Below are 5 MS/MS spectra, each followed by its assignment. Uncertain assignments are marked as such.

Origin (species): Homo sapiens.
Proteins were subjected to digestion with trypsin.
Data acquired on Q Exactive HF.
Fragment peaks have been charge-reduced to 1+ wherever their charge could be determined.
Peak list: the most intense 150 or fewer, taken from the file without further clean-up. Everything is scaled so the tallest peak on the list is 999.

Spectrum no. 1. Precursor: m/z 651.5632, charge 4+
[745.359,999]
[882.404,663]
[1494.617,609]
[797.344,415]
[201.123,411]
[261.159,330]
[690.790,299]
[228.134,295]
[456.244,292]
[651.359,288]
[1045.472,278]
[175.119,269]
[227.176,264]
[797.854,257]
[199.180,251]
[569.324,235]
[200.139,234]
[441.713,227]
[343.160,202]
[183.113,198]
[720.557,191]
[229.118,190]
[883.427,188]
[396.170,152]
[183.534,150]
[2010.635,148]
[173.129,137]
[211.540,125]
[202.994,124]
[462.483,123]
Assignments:
- y1, 175.119
- internal LL-CO, 199.180
- internal IN-CO, 200.139
- a2, 201.123
- internal LL, 227.176
- internal IN, 228.134
- b2, 229.118
- internal DIN, 343.160
- y8 2+, 441.713
- b4, 456.244
- b5, 569.324
- y11 2+, 690.790
- y7, 745.359
- y13 2+, 797.344
- y8, 882.404
- y9, 1045.472
- y12, 1494.617
ID: LDINLLDNVVNC(+119.00)LYHGEGAQQR
Assignment confidence: 40%
Alternative assignments: something unlisted (60%)

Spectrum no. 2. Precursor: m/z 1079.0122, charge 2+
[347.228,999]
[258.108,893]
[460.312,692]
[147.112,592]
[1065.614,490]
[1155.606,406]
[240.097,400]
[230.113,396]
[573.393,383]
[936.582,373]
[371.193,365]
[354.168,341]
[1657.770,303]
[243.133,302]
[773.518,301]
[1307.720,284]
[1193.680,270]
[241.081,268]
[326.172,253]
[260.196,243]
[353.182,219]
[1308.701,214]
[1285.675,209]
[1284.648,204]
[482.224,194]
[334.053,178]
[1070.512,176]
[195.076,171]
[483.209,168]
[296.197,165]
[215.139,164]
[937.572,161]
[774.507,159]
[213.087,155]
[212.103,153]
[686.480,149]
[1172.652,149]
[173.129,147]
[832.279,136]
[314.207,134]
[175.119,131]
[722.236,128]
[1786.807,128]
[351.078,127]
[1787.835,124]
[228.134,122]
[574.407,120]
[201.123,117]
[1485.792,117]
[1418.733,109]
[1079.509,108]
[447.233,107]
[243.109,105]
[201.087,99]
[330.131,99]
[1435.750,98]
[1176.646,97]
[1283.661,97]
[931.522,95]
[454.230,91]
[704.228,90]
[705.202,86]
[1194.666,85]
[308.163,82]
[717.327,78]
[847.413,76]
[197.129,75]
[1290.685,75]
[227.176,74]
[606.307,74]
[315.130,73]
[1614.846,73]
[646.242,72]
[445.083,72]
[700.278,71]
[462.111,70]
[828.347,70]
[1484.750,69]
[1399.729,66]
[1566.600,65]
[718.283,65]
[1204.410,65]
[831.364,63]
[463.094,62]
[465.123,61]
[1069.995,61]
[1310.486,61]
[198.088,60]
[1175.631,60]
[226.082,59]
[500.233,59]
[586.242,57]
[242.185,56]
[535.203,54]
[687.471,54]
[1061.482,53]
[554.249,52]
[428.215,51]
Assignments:
- y1, 147.112
- internal SL-CO, 173.129
- internal SL, 201.123
- internal EI-CO, 215.139
- internal LL, 227.176
- a2, 230.113
- b2-H2O, 240.097
- b2-NH3, 241.081
- y2-H2O, 242.185
- internal QN, 243.109
- internal EI, 243.133
- b2, 258.108
- y2, 260.196
- internal SLL-H2O, 296.197
- internal SLL, 314.207
- y3, 347.228
- internal C(+119.00)Q, 351.078
- b3-H2O, 353.182
- b3-NH3, 354.168
- b3, 371.193
- y4, 460.312
- internal C(+119.00)QN, 465.123
- b4-H2O, 482.224
- b4-NH3, 483.209
- b4, 500.233
- y5, 573.393
- y6, 686.480
- b5-H2O, 704.228
- b5, 722.236
- y7, 773.518
- y8, 936.582
- y9, 1065.614
- p-H2O 2+, 1069.995
- p-NH3 2+, 1070.512
- y10-NH3, 1176.646
- y10, 1193.680
- b9-NH3, 1204.410
- y11-NH3, 1290.685
- y11, 1307.720
- y12-NH3, 1418.733
- b12-H2O, 1566.600
- y13, 1657.770
- y14, 1786.807
ID: QEIEC(+119.00)QNQEYSLLLSIK
Assignment confidence: 90%
Mass error: -1.4 ppm
Bonds covered: 15 of 16
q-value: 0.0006
Order not shown by the fragments: Q1-E2

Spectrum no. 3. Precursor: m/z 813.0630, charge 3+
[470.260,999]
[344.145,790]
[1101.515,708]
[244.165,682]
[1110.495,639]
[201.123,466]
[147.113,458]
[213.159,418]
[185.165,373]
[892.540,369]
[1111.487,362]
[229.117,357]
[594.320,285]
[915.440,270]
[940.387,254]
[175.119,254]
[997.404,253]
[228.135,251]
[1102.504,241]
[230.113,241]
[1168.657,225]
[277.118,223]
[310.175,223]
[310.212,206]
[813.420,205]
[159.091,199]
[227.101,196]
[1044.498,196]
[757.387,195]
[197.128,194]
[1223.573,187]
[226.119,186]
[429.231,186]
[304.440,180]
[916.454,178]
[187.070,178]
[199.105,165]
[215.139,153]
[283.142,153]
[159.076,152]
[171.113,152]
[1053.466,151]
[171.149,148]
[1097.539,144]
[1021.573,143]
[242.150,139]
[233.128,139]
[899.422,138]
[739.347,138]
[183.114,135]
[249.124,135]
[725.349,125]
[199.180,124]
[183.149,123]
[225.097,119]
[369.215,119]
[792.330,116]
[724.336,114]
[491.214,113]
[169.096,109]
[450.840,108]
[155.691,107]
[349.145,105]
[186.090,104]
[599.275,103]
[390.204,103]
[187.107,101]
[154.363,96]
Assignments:
- y1, 147.113
- y2, 310.175
- y5, 594.320
- y6, 757.387
- b7, 940.387
- y9, 1044.498
- b8, 1053.466
- y10, 1101.515
- b9, 1110.495
- b10, 1223.573
ID: C(+119.00)VDKFDIIGIIGEGTYGQVYK
Assignment confidence: 85%
Alternative assignments: something unlisted (15%)
Mass error: -1.4 ppm
Bonds covered: 10 of 20
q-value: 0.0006
Order not shown by the fragments: C1-I7, E13-T15, G17-V19

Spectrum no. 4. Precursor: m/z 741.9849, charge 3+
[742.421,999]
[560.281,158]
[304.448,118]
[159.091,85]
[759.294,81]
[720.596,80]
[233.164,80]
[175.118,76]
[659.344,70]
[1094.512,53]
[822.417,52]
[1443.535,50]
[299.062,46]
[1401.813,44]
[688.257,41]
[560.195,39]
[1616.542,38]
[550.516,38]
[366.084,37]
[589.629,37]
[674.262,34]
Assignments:
- y1, 175.118
- a2, 233.164
- y3, 560.195
- y4, 688.257
- y5, 759.294
- y12, 1443.535
ID: FIQQTYPSGGEEQAQYC(+119.00)R
Assignment confidence: 40%
Alternative assignments: something unlisted (60%)

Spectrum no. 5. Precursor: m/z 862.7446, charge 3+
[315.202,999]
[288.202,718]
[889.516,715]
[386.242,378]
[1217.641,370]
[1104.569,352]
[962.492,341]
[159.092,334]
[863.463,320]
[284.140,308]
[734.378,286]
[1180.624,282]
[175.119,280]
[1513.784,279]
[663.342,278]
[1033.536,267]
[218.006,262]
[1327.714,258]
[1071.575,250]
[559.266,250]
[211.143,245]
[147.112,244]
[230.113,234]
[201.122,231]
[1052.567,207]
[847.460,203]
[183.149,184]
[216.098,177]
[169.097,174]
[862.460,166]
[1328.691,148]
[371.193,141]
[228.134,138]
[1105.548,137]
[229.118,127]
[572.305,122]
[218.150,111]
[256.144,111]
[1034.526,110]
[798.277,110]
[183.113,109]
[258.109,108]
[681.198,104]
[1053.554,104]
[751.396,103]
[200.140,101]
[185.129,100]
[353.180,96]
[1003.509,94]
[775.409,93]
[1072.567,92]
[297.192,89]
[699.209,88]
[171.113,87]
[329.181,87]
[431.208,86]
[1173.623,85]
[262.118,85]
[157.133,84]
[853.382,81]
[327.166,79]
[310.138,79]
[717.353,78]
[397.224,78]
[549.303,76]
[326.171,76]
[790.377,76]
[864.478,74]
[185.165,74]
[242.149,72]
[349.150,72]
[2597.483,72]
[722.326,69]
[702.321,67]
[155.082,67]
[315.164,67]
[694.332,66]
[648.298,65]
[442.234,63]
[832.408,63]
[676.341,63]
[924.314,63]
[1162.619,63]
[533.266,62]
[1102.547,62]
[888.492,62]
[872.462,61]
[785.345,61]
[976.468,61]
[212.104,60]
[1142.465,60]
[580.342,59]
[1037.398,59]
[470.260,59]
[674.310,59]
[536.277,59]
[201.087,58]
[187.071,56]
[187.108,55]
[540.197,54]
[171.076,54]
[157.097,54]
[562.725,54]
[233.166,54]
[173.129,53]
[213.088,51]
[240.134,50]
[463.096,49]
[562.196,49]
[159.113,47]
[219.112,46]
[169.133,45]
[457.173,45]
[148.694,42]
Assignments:
- y1, 147.112
- y2-H2O, 200.140
- y2-NH3, 201.122
- y2, 218.150
- internal AVG, 228.134
- internal APA, 240.134
- internal AAD, 258.109
- y3-H2O, 297.192
- internal SQV, 315.164
- y3, 315.202
- internal LSQ, 329.181
- internal ANY, 349.150
- internal IAAD, 371.193
- y4, 386.242
- b3-H2O, 463.096
- internal C(+119.00)FAV, 540.197
- y5, 549.303
- y6, 663.342
- b5-H2O, 681.198
- b5, 699.209
- y7-NH3, 717.353
- y7, 734.378
- b6, 798.277
- y8, 847.460
- b8-H2O, 924.314
- y9, 962.492
- y10, 1033.536
- b9-H2O, 1037.398
- y21 2+, 1053.554
- y11, 1104.569
- b10, 1142.465
- y12, 1217.641
- y15-H2O, 1513.784
ID: EEC(+119.00)FAVGSLSQVIAADLANYAPAK
Assignment confidence: 85%
Alternative assignments: something unlisted (15%)
Mass error: -0.9 ppm
Bonds covered: 16 of 23
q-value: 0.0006
Order not shown by the fragments: E1-C3, F4-A5, G7-S10, Q11-V12